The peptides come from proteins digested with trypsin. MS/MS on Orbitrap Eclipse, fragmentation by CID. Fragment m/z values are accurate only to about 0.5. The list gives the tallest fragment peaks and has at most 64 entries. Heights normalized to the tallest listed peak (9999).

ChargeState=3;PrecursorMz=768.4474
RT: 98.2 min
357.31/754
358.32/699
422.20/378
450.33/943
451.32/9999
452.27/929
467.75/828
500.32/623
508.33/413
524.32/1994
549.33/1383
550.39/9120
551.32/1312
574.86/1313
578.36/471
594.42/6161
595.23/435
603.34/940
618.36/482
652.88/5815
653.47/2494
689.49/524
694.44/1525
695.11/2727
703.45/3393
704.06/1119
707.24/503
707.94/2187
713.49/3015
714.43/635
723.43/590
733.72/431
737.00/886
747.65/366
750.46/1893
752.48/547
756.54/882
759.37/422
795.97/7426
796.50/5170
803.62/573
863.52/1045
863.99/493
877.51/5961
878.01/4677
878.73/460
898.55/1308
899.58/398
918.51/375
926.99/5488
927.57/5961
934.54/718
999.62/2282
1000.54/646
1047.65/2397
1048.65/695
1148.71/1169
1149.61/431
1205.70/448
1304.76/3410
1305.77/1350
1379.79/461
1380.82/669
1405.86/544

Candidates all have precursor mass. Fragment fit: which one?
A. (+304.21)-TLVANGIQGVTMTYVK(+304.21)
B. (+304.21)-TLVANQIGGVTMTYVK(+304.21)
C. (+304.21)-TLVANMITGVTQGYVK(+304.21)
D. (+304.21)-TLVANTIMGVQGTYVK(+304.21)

Select C ((+304.21)-TLVANMITGVTQGYVK(+304.21)). Looking at matched b and y ions, we get 8 for A, 8 for B, 19 for C and 15 for D.

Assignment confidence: 99%
What each peak is: y1+ at 451.32, y2+ at 550.39, y3+ at 713.49, y3++ at 357.31, y5+ at 898.55, y6+ at 999.62, y6++ at 500.32, y8++ at 578.36, b3+ at 618.36, b4+ at 689.49, b5+ at 803.62, b6+ at 934.54, b6++ at 467.75, b7+ at 1047.65, b7++ at 524.32, b8+ at 1148.71, b8++ at 574.86, b9+ at 1205.70, b9++ at 603.34, b10+ at 1304.76, b10++ at 652.88, b11+ at 1405.86, b11++ at 703.45, b13++ at 795.97, b14++ at 877.51, b15++ at 926.99, y4-H2O+ at 752.48, b9-H2O++ at 594.42, b11-H2O++ at 694.44, y1+ isotope at 452.27, y2+ isotope at 551.32, y3+ isotope at 714.43, y5+ isotope at 899.58, y6+ isotope at 1000.54, b7+ isotope at 1048.65, b8+ isotope at 1149.61, b10+ isotope at 1305.77